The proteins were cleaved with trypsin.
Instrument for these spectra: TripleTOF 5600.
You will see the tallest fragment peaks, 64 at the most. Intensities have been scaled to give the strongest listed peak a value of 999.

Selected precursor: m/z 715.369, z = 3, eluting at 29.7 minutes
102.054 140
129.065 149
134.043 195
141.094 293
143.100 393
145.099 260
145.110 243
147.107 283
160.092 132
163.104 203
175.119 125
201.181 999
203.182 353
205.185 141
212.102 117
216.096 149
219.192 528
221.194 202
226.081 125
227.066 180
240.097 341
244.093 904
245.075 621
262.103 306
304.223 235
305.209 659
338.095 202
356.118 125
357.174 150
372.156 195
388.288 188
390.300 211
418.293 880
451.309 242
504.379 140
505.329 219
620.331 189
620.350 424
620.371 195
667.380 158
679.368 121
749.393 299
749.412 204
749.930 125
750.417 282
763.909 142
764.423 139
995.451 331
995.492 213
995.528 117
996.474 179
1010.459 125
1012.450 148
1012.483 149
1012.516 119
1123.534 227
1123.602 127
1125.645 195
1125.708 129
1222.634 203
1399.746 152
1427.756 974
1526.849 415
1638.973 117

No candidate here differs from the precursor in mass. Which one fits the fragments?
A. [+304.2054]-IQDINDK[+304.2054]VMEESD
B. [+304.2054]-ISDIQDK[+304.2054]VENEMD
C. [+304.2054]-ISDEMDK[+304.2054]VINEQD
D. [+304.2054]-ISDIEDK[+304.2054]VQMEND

C = [+304.2054]-ISDEMDK[+304.2054]VINEQD.

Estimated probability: 99%
Assignments: 1427.76 is b7, 244.09 is y2-H2O, 418.29 is b1, 305.21 is whole tag, 245.08 is y2-NH3, 620.35 is b3, 1526.85 is b8, 995.45 is b6, 262.10 is y2, 749.39 is b4, 505.33 is b2, 390.30 is a1, 134.04 is y1, 357.17 is int INE, 763.91 is b8^2, 102.05 is imm(E), 679.37 is int MDK[+304.2054]